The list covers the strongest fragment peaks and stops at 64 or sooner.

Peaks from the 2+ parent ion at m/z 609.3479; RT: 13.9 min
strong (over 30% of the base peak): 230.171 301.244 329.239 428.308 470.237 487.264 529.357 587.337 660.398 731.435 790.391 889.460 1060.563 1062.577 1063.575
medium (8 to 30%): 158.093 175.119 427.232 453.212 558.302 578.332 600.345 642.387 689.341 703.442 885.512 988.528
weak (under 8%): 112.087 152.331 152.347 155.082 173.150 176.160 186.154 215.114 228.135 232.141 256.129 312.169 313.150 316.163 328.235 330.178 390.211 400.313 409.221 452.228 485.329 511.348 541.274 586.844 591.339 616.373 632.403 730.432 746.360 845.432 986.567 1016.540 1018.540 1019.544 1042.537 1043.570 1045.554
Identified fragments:
ion	m/z
imm. R-NH3	112.087
int(PG)	155.082
y1-NH3	158.093
y1	175.119
y2-NH3	215.114
cleaved tag	230.171
y2	232.141
int(PGT)	256.129
a1	301.244
int(PGTG)	313.150
y3-NH3	316.163
b1	329.239
y4	390.211
a2	400.313
b2	428.308
y5-NH3	470.237
y5	487.264
b3-H2O	511.348
b3	529.357
y6-NH3	541.274
y6	558.302
precursor-H2O^2	600.345
a4	632.403
b4-H2O	642.387
b4	660.398
y7	689.341
a5	703.442
b5	731.435
y8	790.391
b7	885.512
y9	889.460
b8	986.567
b9	1043.570
Possible sequences:
- (tmt)-VVTMAPGTGR [99%]
Modified residues: a TMT 6/10/11-plex tag on the N-terminus; Formula: C49[13C]4H93N14[15N]O15S; Calculated monoisotopic mass: 1216.6801 Da; Precursor error: +1.0 ppm; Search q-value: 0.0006; Measured neutral mass: 1216.681 Da; Order not fixed by the main ion series: none

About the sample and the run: The sample was taken from Chlamydomonas reinhardtii. Conditions of this sample: material: extracellular vesicles from culture medium. Peptides were produced with trypsin as the protease. Spectra were acquired by HCD fragmentation; the instrument was Orbitrap Fusion.